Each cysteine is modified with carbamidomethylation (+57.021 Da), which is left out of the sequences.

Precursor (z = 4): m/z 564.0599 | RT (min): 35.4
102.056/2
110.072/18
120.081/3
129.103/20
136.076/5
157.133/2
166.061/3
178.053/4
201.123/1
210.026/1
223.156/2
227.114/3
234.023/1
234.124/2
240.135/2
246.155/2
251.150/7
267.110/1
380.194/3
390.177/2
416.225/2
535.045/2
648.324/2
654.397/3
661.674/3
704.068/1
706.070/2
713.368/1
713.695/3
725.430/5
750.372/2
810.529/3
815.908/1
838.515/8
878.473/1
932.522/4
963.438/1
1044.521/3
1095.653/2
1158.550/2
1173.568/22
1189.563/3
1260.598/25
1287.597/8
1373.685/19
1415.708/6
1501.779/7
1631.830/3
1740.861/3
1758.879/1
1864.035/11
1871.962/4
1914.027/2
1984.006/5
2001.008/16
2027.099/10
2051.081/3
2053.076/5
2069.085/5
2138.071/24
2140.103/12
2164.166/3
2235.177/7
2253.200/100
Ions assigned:
- y2, 227.114
- y3, 390.177
- y10, 1044.521
- y11, 1158.550
- y12, 1287.597
- y13, 1415.708
- y19, 2069.085
- y20, 2140.103
- b6, 654.397
- b7, 725.430
- b8, 838.515
- b10, 1095.653
- b18, 1864.035
- b18^2+, 932.522
- b19, 2027.099
- b20, 2164.166
- y19-H2O, 2051.081
- a2, 157.133
- parent, 2253.200
- imm. E, 102.056
- imm. H, 110.072
- imm. Y, 136.076
Interpretation: LAARLEALKENGGARLAEYHA
Reliability: 99%
Formula: C98H161N31O30 | Mass error: +3.5 ppm | Protein: Apolipoprotein A-I (APOA1, P02647) | Position in protein: 198-218 | Species: Homo sapiens | Precursor neutral mass: 2252.210 Da | Order not shown by the fragments: A3-E6, G12-E18

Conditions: Biological source: Homo sapiens. Recorded for this sample: material: serum. No enzymatic digestion preceded the measurement of these peptides. Data were collected on Q Exactive.